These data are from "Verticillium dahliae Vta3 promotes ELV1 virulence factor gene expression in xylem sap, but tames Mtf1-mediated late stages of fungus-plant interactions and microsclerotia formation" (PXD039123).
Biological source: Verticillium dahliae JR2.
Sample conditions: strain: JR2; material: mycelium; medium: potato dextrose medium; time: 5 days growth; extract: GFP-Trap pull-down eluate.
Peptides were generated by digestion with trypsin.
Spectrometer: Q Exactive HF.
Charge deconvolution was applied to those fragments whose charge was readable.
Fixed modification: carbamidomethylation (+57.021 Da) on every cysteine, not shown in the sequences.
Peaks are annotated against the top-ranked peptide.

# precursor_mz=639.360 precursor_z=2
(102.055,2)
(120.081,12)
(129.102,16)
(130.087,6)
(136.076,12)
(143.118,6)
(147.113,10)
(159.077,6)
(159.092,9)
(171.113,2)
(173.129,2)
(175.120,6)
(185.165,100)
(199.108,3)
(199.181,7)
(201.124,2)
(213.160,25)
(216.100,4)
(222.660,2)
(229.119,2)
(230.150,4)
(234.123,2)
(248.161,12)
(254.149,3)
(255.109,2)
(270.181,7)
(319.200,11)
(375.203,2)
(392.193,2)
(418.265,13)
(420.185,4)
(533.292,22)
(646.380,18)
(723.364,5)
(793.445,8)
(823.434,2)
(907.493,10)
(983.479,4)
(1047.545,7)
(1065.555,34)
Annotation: 147.113 y1 +K, 248.161 y2 +T, 319.200 y3 +A, 418.265 y4 +V, 533.292 y5 +D, 646.380 y6 +I, 793.445 y7 +F, 907.493 y8 +N, 1065.555 y10 +GT, 213.160 b2 +VL, 270.181 b3 +G, 129.102 y1-H2O, 130.087 y1-NH3, 230.150 y2-H2O, 1047.545 y10-H2O, 185.165 a2, 143.118 internal-LG-CO, 159.077 internal-GT, 171.113 internal-LG, 201.124 internal-ID-CO, 216.100 internal-TN, 229.119 internal-ID, 375.203 internal-NFI, 420.185 internal-GTNF, 120.081 immonium F
Best candidate: VLGTNFIDVATK
Reliability: near certain
Mods: none
Explained intensity: 84%
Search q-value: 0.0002